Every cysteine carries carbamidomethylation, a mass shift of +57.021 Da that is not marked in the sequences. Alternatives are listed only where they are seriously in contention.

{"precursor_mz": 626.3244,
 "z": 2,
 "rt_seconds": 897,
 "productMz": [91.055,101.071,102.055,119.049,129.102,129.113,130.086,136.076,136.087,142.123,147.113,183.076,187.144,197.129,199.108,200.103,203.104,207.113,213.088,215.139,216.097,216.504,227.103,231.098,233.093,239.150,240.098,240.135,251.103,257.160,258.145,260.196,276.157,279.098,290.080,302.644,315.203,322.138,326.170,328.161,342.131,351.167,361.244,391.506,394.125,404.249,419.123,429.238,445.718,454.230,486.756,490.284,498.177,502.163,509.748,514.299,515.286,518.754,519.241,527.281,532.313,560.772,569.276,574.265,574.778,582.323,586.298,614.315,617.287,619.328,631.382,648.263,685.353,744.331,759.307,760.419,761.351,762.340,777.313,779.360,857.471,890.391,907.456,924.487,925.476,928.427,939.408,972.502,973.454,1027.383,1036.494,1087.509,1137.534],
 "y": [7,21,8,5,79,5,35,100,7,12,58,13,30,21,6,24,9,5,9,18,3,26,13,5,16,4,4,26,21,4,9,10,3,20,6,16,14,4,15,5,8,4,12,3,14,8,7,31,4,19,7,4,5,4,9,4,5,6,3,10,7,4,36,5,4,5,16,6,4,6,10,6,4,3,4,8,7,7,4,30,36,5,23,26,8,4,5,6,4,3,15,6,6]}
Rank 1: ITEKCEETIK as its M+1 isotope
Confidence in the match: 90%
Other possibilities: AQQPAAASPDPAK - 5%
The fragments do not clearly separate these candidates.
PTMs: only the fixed ones; Molecular formula: C52H91N13O20S; Share of listed intensity explained: 40%; Cleavages seen: 9 of 9; Observed mass: 1250.634 Da (M+1 peak); Stretches of unproven order: none
Peak assignments, taking the likeliest candidate:
102.055  imm(E)
129.102  y_1-H2O
130.086  y_1-NH3
147.113  y_1
187.144  a_2
197.129  b_2-H2O
215.139  b_2
260.196  y_2
326.170  b_3-H2O
361.244  y_3
419.123  internal CEE
445.718  y_7-NH3++
454.230  y_7++
490.284  y_4
509.748  y_8-H2O++
518.754  y_8++
569.276  y_9++
619.328  y_5
744.331  b_6-NH3
761.351  b_6
762.340  y_6-NH3
779.360  y_6
890.391  b_7
907.456  y_7
1036.494  y_8
1137.534  y_9
Probable co-eluting peptide: YDDPEVQKEK/2 at m/z 625.80, with y_2 276.157, b_2 279.098, b_3 394.125, y_3 404.249, y_6 760.419, y_7 857.471, y_8 972.502

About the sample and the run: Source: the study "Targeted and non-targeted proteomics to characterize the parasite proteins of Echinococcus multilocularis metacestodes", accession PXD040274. Species of origin: Echinococcus multilocularis. Sample conditions: material: metacestode vesicle tissue; method: nanoLC C18, Q Exactive, data-dependent label-free. Proteins were digested with trypsin. Fragmentation was carried out by HCD.